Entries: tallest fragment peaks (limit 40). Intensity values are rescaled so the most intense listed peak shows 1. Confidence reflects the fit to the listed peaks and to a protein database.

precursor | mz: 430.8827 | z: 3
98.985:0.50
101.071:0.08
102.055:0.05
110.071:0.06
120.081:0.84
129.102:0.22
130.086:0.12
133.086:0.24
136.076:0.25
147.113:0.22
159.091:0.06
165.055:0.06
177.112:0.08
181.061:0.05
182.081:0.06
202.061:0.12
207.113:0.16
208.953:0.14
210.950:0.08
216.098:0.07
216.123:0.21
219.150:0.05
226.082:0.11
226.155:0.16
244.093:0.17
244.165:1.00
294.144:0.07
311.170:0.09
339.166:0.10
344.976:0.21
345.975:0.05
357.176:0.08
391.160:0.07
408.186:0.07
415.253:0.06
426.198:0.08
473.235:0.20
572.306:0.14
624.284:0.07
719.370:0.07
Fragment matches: 147.11 [y1], 244.17 [y2], 473.24 [y4], 572.31 [y5], 719.37 [y6], 244.09 [b2], 357.18 [b3], 129.10 [y1-H2O], 130.09 [y1-NH3], 226.16 [y2-H2O], 226.08 [b2-H2O], 339.17 [b3-H2O], 426.20 [b4-H2O], 102.06 [a1], 216.10 [a2], 101.07 [immonium Q], 120.08 [immonium F]
Candidates, best first:
1. ENLSQFVNDPK (very strong)
Modifications: none
Molecular formula: C56H87N15O20
Protein: Larval serum protein 1 gamma chain (Lsp1gamma, P11997)
Location: 241-251
Organism: Drosophila melanogaster
Observed mass: 1289.626 Da
Order not shown by the fragments: E1-N2, S4-Q5, N8-D9

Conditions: The sample derives from Drosophila melanogaster. Larval hemolymph was collected; biotinylated proteins were captured on NeutrAvidin beads, trypsin-digested and desalted on SDB tips. Peptides ran on EASY-nLC 1200 with a C18 nano column and Q Exactive in data-dependent mode, with label-free quantification. The sample: material: larval hemolymph; genotype: fat body Mgat2-V5-TurboID (Golgi-targeted); treatment: wing disc ablation. Enzymatic digestion was performed using trypsin. MS/MS on Q Exactive, fragmentation by HCD.